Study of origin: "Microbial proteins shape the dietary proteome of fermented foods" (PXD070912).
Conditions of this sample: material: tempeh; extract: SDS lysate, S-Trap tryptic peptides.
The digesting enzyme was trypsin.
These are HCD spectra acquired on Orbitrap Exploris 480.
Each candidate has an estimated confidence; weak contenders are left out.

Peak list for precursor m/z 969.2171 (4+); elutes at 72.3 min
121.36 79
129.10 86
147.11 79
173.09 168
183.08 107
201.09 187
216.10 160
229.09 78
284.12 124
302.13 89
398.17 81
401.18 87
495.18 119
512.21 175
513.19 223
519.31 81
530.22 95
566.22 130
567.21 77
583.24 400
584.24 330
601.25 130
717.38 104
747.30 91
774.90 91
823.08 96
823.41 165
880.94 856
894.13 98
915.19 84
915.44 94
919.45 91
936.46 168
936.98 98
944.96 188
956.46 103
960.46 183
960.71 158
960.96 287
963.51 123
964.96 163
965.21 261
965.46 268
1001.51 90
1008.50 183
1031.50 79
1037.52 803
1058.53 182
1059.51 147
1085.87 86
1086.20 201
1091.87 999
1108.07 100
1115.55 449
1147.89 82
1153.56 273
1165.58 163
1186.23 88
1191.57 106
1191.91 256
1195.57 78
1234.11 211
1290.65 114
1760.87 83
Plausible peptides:
1. EATNNAYSNTEVIHDVNIQPDDVSATGEVRDISATK (99%)
Chemical formula: C161H257N47O64 | Calculated mass: 3872.8300 Da | Share of listed intensity explained: 79% | Measured neutral mass: 3872.839 Da | Order not shown by the fragments: E1-A2, N9-V12, P20-D21, V23-D31, I32-T35
Peak assignments: 129.10 -> y1-H2O; 147.11 -> y1; 173.09 -> a2; 183.08 -> b2-H2O; 201.09 -> b2; 216.10 -> internal TN; 229.09 -> internal NN; 284.12 -> b3-H2O; 302.13 -> b3; 398.17 -> b4-H2O; 401.18 -> internal ATNN; 512.21 -> b5-H2O; 513.19 -> b5-NH3; 519.31 -> y5; 530.22 -> b5; 583.24 -> b6-H2O; 584.24 -> b6-NH3; 601.25 -> b6; 717.38 -> y14++; 747.30 -> b7-NH3; 774.90 -> y15++; 823.08 -> y23+++; 823.41 -> y16-H2O++; 880.94 -> y17++; 936.46 -> y18-NH3++; 944.96 -> y18++; 964.96 -> precursor-NH3++++; 965.21 -> precursor-NH3++++ isotope; 965.46 -> precursor-NH3++++ 2nd isotope; 1001.51 -> y19++; 1008.50 -> y28+++; 1037.52 -> y29+++; 1058.53 -> y20++; 1091.87 -> y30+++; 1108.07 -> y21++; 1115.55 -> y31+++; 1153.56 -> y32+++; 1165.58 -> y22++; 1191.57 -> y33+++; 1191.91 -> y33+++ isotope; 1234.11 -> y23++; 1290.65 -> y24++; 1760.87 -> y17